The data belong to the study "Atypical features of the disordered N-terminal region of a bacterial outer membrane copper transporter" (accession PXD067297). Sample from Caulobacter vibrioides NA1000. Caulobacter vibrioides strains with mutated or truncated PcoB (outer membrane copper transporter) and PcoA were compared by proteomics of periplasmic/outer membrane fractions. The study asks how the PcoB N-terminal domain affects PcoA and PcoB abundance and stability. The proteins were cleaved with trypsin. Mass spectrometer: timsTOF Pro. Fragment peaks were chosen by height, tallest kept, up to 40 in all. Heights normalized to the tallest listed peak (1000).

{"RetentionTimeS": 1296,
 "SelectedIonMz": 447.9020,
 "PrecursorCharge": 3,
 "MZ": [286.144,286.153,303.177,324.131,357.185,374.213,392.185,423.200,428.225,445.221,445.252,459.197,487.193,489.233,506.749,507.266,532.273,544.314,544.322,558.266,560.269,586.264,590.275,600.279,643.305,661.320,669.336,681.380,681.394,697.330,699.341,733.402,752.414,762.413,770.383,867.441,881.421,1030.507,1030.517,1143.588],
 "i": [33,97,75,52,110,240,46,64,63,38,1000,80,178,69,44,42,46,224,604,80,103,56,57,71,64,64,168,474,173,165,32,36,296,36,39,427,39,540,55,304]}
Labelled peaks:
286.153 → y3-NH3
303.177 → y3
324.131 → int(DAH)
357.185 → y4-NH3
374.213 → y4
423.200 → int(DAHV)
428.225 → y5-NH3
445.252 → y5
487.193 → int(YDAH)
489.233 → int(PLYD)
506.749 → y10-H2O^2
544.322 → y6
560.269 → int(PLYDA)
590.275 → b5
643.305 → b6-H2O
661.320 → b6
681.380 → y7
697.330 → int(PLYDAH)
752.414 → y8
867.441 → y9
1030.507 → y10
1143.588 → y11
Peptide: TPLYDAHVAAGAR
Confidence in the match: near certain, 99%
PTMs: none
Theoretical neutral mass: 1340.6837 Da
Error: +0.4 ppm
Explained intensity: 80%
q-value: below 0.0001
Source protein: aminomethyltransferase (gcvT, A0A0H3CD57)
Protein positions: 14-26
Organism: Caulobacter vibrioides
Precursor neutral mass: 1340.684 Da